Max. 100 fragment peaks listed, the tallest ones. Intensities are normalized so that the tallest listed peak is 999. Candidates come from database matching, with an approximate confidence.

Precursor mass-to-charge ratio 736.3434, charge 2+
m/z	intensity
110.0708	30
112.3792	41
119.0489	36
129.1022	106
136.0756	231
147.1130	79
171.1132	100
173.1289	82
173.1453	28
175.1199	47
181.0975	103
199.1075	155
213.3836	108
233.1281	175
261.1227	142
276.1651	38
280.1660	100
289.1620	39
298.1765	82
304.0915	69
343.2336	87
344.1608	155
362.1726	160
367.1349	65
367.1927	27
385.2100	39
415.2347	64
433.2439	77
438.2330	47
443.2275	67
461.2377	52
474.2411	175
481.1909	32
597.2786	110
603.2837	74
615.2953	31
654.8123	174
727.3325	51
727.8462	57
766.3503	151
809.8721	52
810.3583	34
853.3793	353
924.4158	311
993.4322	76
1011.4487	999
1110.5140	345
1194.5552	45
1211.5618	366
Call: YPTVSASYEGQNR - near certain, 99%
PTMs: none; Bonds covered: 11 of 12; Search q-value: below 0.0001; Neutral mass: 1470.672 Da
Fragment assignments: imm. Y 136.08, int(PT-CO) 171.11, y(1) 175.12, int(PT-H2O) 181.10, int(PT) 199.11, a(2) 233.13, b(2) 261.12, int(PTV-H2O) 280.17, y(2) 289.16, int(PTV) 298.18, b(3)-H2O 344.16, b(3) 362.17, int(PTVS) 385.21, a(4) 433.24, b(4)-H2O 443.23, b(4) 461.24, y(4) 474.24, y(11)-H2O++ 597.28, y(5) 603.28, y(12)++ 654.81, parent-H2O++ 727.33, y(6) 766.35, y(7) 853.38, y(8) 924.42, y(9)-H2O 993.43, y(9) 1011.45, y(10) 1110.51, y(11) 1211.56

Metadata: Taxon: Maribacter sp. MAR_2009_72. The study asks how particle-associated Maribacter strains degrade laminarin without a canonical polysaccharide utilization locus. Maribacter sp. MAR_2009_72 was grown on limiting casamino acids alone or with added laminarin, glucose or galactose, in triplicate cultures, and whole-cell proteomes were compared. Experimental condition: strain: MAR_2009_72 (DSM 29384); material: cells; medium: HaHa_100V with 0.3 g/L casamino acids; treatment: galactose; dose: 2 g/L; time: harvest at OD600 0.25. Peptides were produced with trypsin as the protease. Fragment spectra were generated by HCD and measured on Q Exactive HF.